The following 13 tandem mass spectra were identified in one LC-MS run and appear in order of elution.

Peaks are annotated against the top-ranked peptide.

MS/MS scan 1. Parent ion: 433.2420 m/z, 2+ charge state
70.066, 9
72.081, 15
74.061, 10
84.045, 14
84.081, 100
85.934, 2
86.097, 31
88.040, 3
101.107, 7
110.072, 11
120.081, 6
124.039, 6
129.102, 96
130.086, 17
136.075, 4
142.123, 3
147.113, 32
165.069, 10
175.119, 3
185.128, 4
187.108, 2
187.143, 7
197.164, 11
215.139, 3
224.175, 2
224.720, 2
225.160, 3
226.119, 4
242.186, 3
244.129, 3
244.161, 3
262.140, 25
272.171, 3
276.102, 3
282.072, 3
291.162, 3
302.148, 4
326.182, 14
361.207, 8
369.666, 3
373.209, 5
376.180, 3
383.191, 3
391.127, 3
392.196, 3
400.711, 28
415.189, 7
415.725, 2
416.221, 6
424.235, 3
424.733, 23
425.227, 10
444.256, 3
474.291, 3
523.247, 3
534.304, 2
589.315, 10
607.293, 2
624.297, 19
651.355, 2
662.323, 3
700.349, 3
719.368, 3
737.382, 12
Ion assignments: 84.08 = imm K-NH3, 129.10 = y(1)-H2O, 147.11 = y(1), 86.10 = imm L/I, 262.14 = y(2), 424.73 = prec-NH3^2, 624.30 = y(5), 130.09 = y(1)-NH3, 737.38 = y(6), 74.06 = imm T, 101.11 = a(1), 120.08 = imm F, 424.24 = prec-H2O^2, 376.18 = y(3), 719.37 = b(6), 244.13 = y(2)-H2O, 523.25 = y(4), 88.04 = imm D, 242.19 = b(2), 225.16 = b(2)-NH3, 224.18 = b(2)-H2O
ID: KLTFNDK (confidence 95%)
Chemical formula: C39H64N10O12
Theoretical neutral mass: 864.4705 Da

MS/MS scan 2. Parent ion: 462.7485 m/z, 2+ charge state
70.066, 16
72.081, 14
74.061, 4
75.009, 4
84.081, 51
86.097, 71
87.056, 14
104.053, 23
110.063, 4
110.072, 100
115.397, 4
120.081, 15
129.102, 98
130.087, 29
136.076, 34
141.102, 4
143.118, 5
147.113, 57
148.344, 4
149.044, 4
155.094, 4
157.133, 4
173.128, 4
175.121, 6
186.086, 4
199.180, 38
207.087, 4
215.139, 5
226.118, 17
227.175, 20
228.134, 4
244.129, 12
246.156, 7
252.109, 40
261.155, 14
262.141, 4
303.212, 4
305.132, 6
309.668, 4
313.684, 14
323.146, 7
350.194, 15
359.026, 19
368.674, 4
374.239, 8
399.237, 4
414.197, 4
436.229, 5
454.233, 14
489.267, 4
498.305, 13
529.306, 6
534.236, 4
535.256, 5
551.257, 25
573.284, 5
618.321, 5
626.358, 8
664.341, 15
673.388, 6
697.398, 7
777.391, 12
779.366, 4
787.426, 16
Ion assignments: 110.07 = imm H, 129.10 = y(1)-H2O, 86.10 = imm L/I, 147.11 = y(1), 84.08 = imm K-NH3, 252.11 = b(2), 130.09 = y(1)-NH3, 551.26 = b(5), 787.43 = y(7), 664.34 = b(6), 261.16 = y(2), 87.06 = imm N, 454.23 = prec-NH3^2, 244.13 = y(2)-NH3, 374.24 = y(3), 323.15 = b(3), 673.39 = y(6), 436.23 = b(4), 414.20 = int NALD, 186.09 = int NA, 489.27 = y(4), 228.13 = int LN
ID: HNALDLNK (confidence 99%)
Chemical formula: C39H65N13O13
Theoretical neutral mass: 923.4825 Da

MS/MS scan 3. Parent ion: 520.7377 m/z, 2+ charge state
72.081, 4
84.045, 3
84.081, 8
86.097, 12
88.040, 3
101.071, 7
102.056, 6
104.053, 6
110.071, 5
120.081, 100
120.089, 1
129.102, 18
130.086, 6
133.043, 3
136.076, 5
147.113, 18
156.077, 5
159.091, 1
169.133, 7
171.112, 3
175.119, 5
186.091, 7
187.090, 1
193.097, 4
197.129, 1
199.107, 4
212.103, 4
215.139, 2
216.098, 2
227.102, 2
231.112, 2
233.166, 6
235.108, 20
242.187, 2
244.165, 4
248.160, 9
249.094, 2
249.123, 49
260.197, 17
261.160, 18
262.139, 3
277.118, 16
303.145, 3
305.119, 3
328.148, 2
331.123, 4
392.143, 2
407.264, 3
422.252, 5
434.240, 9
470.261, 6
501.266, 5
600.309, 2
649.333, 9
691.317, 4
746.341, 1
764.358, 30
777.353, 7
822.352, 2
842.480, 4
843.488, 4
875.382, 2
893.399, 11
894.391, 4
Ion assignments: 120.08 = imm F, 249.12 = a(2), 764.36 = y(6), 147.11 = y(1), 129.10 = y(1)-H2O, 277.12 = b(2), 893.40 = y(7), 248.16 = y(2), 649.33 = y(5), 434.24 = y(3), 84.08 = imm K-NH3, 101.07 = imm Q, 102.06 = imm E, 130.09 = y(1)-NH3, 331.12 = int DSQ, 84.05 = imm E-H2O, 88.04 = imm D, 216.10 = int SQ, 392.14 = b(3), 875.38 = y(7)-H2O, 746.34 = y(6)-H2O, 159.09 = imm W
ID: FEDSQWTK (confidence 99%)
Chemical formula: C47H65N11O16
Theoretical neutral mass: 1039.4611 Da

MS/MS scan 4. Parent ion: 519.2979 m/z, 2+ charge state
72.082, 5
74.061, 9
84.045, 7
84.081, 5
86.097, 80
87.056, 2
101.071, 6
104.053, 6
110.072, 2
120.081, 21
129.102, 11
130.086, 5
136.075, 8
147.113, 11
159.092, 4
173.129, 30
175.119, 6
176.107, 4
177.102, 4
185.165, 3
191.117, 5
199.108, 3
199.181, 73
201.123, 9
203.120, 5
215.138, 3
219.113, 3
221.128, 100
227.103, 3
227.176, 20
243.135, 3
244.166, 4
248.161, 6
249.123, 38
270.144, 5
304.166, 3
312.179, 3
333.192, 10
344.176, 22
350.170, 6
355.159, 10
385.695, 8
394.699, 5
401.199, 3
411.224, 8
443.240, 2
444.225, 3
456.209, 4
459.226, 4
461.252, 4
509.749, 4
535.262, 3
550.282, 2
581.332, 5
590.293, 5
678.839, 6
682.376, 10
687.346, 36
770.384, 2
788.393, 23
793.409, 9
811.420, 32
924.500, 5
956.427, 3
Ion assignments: 86.10 = imm L/I, 199.18 = a(2), 811.42 = y(7), 227.18 = b(2), 147.11 = y(1), 129.10 = y(1)-H2O, 682.38 = y(6), 74.06 = imm T, 793.41 = y(7)-H2O, 411.22 = y(3), 136.08 = imm Y, 84.05 = imm E-H2O, 248.16 = y(2), 581.33 = y(5), 130.09 = y(1)-NH3, 84.08 = imm K-NH3, 924.50 = y(8)
ID: LIETGLYTK (confidence 99%)
Chemical formula: C48H80N10O15
Theoretical neutral mass: 1036.5805 Da

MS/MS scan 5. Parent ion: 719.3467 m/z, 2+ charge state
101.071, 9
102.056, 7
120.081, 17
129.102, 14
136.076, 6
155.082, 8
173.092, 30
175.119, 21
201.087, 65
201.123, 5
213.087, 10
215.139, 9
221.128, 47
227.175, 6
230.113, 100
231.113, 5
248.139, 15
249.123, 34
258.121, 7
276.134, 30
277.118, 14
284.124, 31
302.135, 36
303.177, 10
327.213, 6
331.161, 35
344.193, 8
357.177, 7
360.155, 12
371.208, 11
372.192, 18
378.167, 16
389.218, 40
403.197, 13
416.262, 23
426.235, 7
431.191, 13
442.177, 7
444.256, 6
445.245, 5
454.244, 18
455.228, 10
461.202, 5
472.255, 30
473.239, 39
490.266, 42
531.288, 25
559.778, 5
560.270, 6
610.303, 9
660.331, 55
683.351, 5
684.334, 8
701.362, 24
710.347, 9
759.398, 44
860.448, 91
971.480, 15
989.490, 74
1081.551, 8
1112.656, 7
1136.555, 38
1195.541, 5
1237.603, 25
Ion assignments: 860.45 = y(7), 989.49 = y(8), 201.09 = b(2), 660.33 = y(5), 221.13 = int TF-CO, 759.40 = y(6), 1136.56 = y(9), 302.14 = b(3), 249.12 = int TF, 284.12 = b(3)-H2O, 173.09 = a(2), 531.29 = y(4), 1237.60 = y(10), 416.26 = y(3), 175.12 = y(1), 120.08 = imm F, 378.17 = int ETF, 971.48 = y(8)-H2O, 277.12 = int FE, 431.19 = b(4)-H2O, 360.16 = int ETF-H2O, 303.18 = y(2), 710.35 = prec-H2O^2, 101.07 = imm Q, 610.30 = y(10)-H2O^2, 357.18 = int DIQ, 102.06 = imm E, 560.27 = y(9)-NH3^2, 231.11 = int TF-H2O, 201.12 = int TV, 559.78 = y(9)-H2O^2
ID: AETFETVEDIQR (confidence 99%)
Chemical formula: C61H96N16O24
Theoretical neutral mass: 1436.6783 Da

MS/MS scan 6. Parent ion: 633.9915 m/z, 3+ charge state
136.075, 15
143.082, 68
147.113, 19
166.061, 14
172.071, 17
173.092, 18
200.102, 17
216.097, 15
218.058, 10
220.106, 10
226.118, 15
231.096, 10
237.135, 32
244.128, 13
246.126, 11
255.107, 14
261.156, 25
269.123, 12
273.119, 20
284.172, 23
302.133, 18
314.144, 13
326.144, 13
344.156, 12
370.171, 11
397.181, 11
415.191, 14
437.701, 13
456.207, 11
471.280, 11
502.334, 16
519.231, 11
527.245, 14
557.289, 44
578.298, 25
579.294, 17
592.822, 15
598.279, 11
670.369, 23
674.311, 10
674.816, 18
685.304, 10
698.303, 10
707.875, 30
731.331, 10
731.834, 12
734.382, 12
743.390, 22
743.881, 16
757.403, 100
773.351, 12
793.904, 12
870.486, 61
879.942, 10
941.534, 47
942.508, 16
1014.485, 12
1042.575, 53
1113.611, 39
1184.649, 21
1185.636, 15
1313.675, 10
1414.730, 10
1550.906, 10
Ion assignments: 757.40 = y(6), 143.08 = b(2), 870.49 = y(7), 1042.58 = y(9), 941.53 = y(8), 557.29 = y(4), 1113.61 = y(10), 707.88 = y(13)^2, 284.17 = y(2), 670.37 = y(5), 743.39 = y(14)^2, 1184.65 = y(11), 273.12 = int GNT, 147.11 = y(1), 302.13 = int ATE, 173.09 = int TA, 200.10 = b(3), 172.07 = int GN, 226.12 = int AAT-H2O, 592.82 = y(11)^2, 216.10 = int NT, 255.11 = int GNT-H2O, 415.19 = b(5), 244.13 = int AAT, 314.14 = b(4), 344.16 = int AGNT, 734.38 = y(14)-H2O^2, 793.90 = y(15)^2, 397.18 = b(5)-H2O, 231.10 = int TE, 698.30 = b(8)-H2O, 1313.68 = y(12), 1414.73 = y(13)
ID: AAGNTATEAATALSIC(+57.02)LHK (confidence 99%)
Chemical formula: C79H134N24O28S
Theoretical neutral mass: 1898.9520 Da

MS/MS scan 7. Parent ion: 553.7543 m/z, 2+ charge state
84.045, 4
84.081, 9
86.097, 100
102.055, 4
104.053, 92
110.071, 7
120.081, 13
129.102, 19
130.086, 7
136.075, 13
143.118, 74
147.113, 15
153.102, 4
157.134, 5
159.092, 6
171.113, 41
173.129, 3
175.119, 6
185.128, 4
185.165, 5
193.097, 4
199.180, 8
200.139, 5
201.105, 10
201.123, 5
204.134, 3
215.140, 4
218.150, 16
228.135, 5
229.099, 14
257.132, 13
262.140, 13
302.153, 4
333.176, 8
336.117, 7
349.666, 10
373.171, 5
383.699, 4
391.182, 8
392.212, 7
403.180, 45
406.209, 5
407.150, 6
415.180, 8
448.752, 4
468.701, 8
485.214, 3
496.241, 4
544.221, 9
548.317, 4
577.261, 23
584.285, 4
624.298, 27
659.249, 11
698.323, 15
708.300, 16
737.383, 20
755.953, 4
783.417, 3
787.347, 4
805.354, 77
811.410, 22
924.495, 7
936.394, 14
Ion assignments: 86.10 = imm L/I, 104.05 = imm M, 805.35 = y(6), 143.12 = a(2), 403.18 = y(6)^2, 171.11 = b(2), 577.26 = y(4), 129.10 = y(1)-H2O, 708.30 = y(5), 147.11 = y(1), 229.10 = int MP, 936.39 = y(7), 262.14 = y(2), 659.25 = int PMWED, 201.11 = int MP-CO, 544.22 = int PMWE, 84.08 = imm K-NH3, 468.70 = y(7)^2, 415.18 = int PMW, 391.18 = y(3), 130.09 = y(1)-NH3, 159.09 = imm W, 373.17 = y(3)-H2O, 84.05 = imm E-H2O, 153.10 = b(2)-H2O, 787.35 = y(6)-H2O, 302.15 = b(3), 102.06 = imm E
ID: GIMPMWEDK (confidence 99%)
Chemical formula: C49H75N11O14S2
Theoretical neutral mass: 1105.4936 Da

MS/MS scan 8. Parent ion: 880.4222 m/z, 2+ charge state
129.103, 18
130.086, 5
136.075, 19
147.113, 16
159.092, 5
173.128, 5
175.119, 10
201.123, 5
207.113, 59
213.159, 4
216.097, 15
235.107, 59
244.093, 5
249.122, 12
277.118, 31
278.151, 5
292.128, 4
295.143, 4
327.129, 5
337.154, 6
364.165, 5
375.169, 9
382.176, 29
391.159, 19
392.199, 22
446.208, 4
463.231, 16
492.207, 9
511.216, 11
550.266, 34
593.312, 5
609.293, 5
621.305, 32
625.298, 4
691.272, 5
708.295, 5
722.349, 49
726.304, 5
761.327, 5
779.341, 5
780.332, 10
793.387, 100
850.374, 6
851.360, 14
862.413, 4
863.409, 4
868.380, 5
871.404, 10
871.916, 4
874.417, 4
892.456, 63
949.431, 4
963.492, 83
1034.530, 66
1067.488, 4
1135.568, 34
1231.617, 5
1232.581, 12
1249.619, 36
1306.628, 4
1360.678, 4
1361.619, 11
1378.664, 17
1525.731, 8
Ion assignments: 793.39 = y(8), 963.49 = y(10), 1034.53 = y(11), 892.46 = y(9), 207.11 = a(2), 235.11 = b(2), 722.35 = y(7), 1249.62 = y(13), 1135.57 = y(12), 550.27 = y(5), 621.31 = y(6), 277.12 = int FE, 382.18 = b(3), 392.20 = y(3), 391.16 = int FEN, 129.10 = y(1)-H2O, 1378.66 = y(14), 147.11 = y(1), 463.23 = y(4), 216.10 = int NT, 851.36 = b(8)-NH3, 1232.58 = y(13)-NH3, 249.12 = int FE-CO, 511.22 = b(4), 492.21 = int FENT, 375.17 = y(3)-NH3, 1525.73 = y(15), 850.37 = b(8)-H2O, 726.30 = b(6), 130.09 = y(1)-NH3, 708.30 = b(6)-H2O, 278.15 = y(2), 868.38 = b(8), 244.09 = int EN, 1231.62 = y(13)-H2O, 364.17 = b(3)-H2O, 779.34 = b(7)-H2O, 295.14 = int FF, 949.43 = b(9)-H2O, 446.21 = y(4)-NH3
ID: SFFENTAAVATASANMK (confidence 99%)
Chemical formula: C76H118N20O26S
Theoretical neutral mass: 1758.8247 Da

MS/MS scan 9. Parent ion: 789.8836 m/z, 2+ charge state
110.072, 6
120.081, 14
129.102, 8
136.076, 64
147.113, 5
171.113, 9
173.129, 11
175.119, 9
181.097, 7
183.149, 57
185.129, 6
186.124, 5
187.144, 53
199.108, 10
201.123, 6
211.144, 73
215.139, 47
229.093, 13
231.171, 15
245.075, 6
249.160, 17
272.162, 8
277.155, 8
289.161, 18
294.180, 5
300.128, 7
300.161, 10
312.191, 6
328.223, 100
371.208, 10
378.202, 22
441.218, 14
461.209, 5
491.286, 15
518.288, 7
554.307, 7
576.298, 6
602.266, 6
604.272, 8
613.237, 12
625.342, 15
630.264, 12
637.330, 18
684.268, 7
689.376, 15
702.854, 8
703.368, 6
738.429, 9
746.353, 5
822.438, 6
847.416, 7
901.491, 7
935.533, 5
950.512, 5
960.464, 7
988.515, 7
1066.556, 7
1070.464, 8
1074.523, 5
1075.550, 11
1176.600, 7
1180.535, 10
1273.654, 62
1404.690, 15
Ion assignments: 328.22 = y(3), 136.08 = imm Y, 231.17 = y(2), 491.29 = y(4), 229.09 = b(2), 630.26 = b(6), 613.24 = b(6)-NH3, 1070.46 = b(11)-H2O, 300.13 = b(3), 684.27 = b(7)-NH3
ID: NNAC(+57.02)GIATQASYPLV (confidence 90%)
Chemical formula: C67H107N19O23S
Theoretical neutral mass: 1577.7508 Da

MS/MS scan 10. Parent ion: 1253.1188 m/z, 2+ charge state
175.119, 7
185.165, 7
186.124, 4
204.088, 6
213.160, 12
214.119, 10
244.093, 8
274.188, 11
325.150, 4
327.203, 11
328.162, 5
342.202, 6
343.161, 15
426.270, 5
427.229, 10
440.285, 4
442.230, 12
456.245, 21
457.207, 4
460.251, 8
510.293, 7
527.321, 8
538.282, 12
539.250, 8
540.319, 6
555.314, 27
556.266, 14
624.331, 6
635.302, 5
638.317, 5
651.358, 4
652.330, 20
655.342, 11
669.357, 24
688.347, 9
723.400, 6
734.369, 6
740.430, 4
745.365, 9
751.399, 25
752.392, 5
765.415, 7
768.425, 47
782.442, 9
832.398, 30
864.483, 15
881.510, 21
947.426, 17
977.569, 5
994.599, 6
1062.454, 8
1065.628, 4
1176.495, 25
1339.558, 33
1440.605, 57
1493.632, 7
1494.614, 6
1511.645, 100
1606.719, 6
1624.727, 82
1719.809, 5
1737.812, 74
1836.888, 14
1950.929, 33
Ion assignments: 1511.65 = y(14), 1624.73 = y(15), 1737.81 = y(16), 1440.61 = y(13), 768.43 = b(7), 1950.93 = y(18), 1339.56 = y(12), 832.40 = y(8), 555.31 = b(5), 751.40 = b(7)-NH3, 1176.50 = y(11), 669.36 = b(6), 456.25 = b(4), 881.51 = b(8), 652.33 = b(6)-NH3, 947.43 = y(9), 343.16 = int VEN, 864.48 = b(8)-NH3, 1836.89 = y(17), 442.23 = int VENV, 538.28 = b(5)-NH3, 213.16 = b(2), 274.19 = y(2), 327.20 = int NVI, 427.23 = int NVNV, 214.12 = int NV, 745.37 = y(7), 688.35 = y(6), 527.32 = a(5), 460.25 = y(4), 244.09 = int EN, 1062.45 = y(10), 185.17 = a(2), 1493.63 = y(14)-H2O, 175.12 = y(1), 994.60 = b(9), 1494.61 = y(14)-NH3, 1606.72 = y(15)-H2O, 342.20 = b(3), 328.16 = int NVN, 426.27 = int VNVI, 1719.81 = y(16)-H2O, 977.57 = b(9)-NH3, 440.29 = int NVII, 457.21 = int ENVN, 325.15 = int VEN-H2O, 186.12 = int NV-CO, 740.43 = a(7), 1065.63 = b(10)
ID: IVENVNVIIATYNDDSGPMGEVR (confidence 99%)
Chemical formula: C107H173N29O38S
Theoretical neutral mass: 2504.2217 Da

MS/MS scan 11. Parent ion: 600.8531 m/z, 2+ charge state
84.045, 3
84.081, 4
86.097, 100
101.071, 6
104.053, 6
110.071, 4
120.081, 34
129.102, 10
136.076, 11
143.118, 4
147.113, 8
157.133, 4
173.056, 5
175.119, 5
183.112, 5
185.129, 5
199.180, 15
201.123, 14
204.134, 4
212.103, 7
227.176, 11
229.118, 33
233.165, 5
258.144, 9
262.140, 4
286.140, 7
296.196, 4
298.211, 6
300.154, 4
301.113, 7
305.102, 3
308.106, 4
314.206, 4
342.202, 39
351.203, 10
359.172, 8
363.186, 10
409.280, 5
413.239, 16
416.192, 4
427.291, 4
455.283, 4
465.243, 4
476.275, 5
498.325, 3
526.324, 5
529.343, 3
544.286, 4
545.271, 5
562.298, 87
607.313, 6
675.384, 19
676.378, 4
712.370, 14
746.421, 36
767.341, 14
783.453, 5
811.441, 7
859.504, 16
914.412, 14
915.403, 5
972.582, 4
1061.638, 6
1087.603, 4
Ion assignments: 86.10 = imm L/I, 562.30 = y(5), 342.20 = b(3), 746.42 = y(7), 120.08 = imm F, 229.12 = b(2), 675.38 = y(6), 859.50 = y(8), 413.24 = int DLLA, 199.18 = int LL-CO, 201.12 = a(2), 227.18 = int LL, 351.20 = y(3), 129.10 = y(1)-H2O, 147.11 = y(1), 359.17 = int PNF, 212.10 = int PN, 298.21 = int LLA, 526.32 = b(5), 185.13 = int LA, 545.27 = y(5)-NH3, 972.58 = y(9), 465.24 = y(4), 84.08 = imm K-NH3, 427.29 = a(4), 157.13 = int LA-CO, 455.28 = b(4), 204.13 = y(2), 1087.60 = y(10), 314.21 = a(3), 416.19 = int PNFG, 498.33 = a(5)
ID: LDLLAIPNFGK (confidence 99%)
Chemical formula: C57H93N13O15
Theoretical neutral mass: 1199.6914 Da

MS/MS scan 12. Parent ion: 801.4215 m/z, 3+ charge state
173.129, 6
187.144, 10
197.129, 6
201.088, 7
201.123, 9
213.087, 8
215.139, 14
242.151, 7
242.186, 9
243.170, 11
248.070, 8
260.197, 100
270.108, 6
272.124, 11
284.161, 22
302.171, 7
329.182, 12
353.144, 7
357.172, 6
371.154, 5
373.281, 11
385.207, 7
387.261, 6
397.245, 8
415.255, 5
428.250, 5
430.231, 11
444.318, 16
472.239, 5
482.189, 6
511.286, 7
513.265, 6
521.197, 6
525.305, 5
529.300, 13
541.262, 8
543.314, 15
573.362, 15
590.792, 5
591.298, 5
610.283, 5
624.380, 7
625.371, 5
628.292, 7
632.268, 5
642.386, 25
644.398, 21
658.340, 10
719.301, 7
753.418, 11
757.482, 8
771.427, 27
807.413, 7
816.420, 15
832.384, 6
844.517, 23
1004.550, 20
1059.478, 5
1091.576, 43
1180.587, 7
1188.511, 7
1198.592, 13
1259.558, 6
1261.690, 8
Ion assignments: 260.20 = y(2), 1091.58 = y(10), 771.43 = b(7), 642.39 = b(6), 844.52 = y(8), 284.16 = b(3)-H2O, 644.40 = y(6), 1004.55 = y(9), 444.32 = y(4), 543.31 = b(5), 816.42 = y(16)^2, 573.36 = y(5), 215.14 = b(2), 1198.59 = b(12), 329.18 = int SLQ, 753.42 = b(7)-H2O, 272.12 = int AEA, 373.28 = y(3), 430.23 = int TSLQ, 243.17 = y(2)-NH3, 187.14 = y(3)^2, 201.12 = int SL, 242.19 = y(2)-H2O, 1261.69 = y(12), 757.48 = y(7), 248.07 = int SC(+57.02), 397.25 = b(4)-H2O, 213.09 = int PD, 541.26 = int PDGTGL, 302.17 = b(3), 385.21 = int LAEA, 807.41 = y(16)-H2O^2, 242.15 = int LQ, 1180.59 = b(12)-H2O, 201.09 = int AE, 270.11 = int PDG, 197.13 = b(2)-H2O, 387.26 = a(4), 173.13 = int SL-CO, 525.31 = b(5)-H2O, 428.25 = int SLQV, 371.15 = int PDGT, 415.26 = b(4)
ID: ITSLQVEPDGTGLSC(+57.02)SLAEAIKL (confidence 99%)
Chemical formula: C103H176N26O37S
Theoretical neutral mass: 2401.2410 Da

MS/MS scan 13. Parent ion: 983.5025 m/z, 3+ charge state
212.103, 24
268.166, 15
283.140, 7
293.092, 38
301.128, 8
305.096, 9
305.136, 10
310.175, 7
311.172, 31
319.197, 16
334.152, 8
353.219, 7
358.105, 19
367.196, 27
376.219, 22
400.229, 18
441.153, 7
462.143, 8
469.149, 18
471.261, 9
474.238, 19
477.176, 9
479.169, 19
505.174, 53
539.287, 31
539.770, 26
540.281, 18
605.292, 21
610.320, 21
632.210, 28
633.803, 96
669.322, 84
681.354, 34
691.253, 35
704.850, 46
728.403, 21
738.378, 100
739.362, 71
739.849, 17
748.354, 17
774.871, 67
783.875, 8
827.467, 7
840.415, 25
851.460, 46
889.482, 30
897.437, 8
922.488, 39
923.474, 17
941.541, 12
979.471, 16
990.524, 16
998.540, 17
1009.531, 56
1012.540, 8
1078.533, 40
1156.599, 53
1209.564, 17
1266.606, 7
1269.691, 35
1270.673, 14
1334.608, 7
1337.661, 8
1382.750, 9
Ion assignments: 738.38 = y(8), 1009.53 = y(11), 1156.60 = y(12), 851.46 = y(9), 1078.53 = b(10), 922.49 = y(10), 1269.69 = y(13), 681.35 = y(7), 539.29 = y(5), 311.17 = b(3), 212.10 = b(2), 376.22 = y(4), 610.32 = y(6), 474.24 = b(4), 1209.56 = b(11), 979.47 = b(9), 319.20 = y(3), 1382.75 = y(14), 1266.61 = b(12)
ID: NPVYGPFFGVMGAASAIIFSALGAAYGTAK (confidence 98%)
Chemical formula: C139H206N32O37S
Theoretical neutral mass: 2947.4942 Da

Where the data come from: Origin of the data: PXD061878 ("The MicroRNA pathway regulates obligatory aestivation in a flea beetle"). Organism(s): Psylliodes chrysocephalus. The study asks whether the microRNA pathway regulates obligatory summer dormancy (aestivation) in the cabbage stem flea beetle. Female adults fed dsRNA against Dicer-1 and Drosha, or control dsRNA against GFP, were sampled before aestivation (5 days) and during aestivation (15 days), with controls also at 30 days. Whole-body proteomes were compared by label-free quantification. Digestion of the proteins employed trypsin. Run on Q Exactive, fragmented with HCD.